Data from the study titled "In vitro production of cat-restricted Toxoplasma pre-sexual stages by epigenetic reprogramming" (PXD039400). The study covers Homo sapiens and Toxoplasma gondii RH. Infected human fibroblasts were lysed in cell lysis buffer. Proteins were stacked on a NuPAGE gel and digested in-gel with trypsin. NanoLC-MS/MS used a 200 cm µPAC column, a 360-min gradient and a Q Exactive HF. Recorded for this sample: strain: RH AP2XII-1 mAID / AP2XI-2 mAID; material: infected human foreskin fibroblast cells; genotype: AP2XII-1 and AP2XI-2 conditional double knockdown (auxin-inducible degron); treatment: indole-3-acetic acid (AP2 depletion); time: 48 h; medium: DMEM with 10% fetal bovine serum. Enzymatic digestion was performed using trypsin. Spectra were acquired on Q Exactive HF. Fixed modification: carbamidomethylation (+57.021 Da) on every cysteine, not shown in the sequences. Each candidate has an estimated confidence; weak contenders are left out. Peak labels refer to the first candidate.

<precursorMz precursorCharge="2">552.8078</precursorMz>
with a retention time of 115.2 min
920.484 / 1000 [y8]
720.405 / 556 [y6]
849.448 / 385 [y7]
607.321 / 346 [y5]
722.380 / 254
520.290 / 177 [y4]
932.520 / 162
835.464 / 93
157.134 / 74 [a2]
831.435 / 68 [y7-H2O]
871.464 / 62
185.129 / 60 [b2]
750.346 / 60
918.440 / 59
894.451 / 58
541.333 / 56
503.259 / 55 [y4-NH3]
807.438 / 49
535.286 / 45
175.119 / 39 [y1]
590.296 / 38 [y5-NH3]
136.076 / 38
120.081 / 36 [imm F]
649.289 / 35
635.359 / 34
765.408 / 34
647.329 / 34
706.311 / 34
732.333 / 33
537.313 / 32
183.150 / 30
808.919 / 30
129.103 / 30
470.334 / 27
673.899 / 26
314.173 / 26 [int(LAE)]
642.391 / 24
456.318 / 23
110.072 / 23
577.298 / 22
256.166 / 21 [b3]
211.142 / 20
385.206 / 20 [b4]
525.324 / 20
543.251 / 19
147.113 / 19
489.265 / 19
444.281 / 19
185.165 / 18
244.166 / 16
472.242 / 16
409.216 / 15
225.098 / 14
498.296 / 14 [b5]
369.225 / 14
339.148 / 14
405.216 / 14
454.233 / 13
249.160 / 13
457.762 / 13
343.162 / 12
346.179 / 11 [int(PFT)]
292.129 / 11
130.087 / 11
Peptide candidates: {"ALAELSPFTR": "99%"}
Intensity explained: 63%
Protein match: Transmembrane protein (BN1205_056640, V4ZDB4)
Residues: 620-629
Organism: Toxoplasma gondii
Precursor neutral mass: 1103.601 Da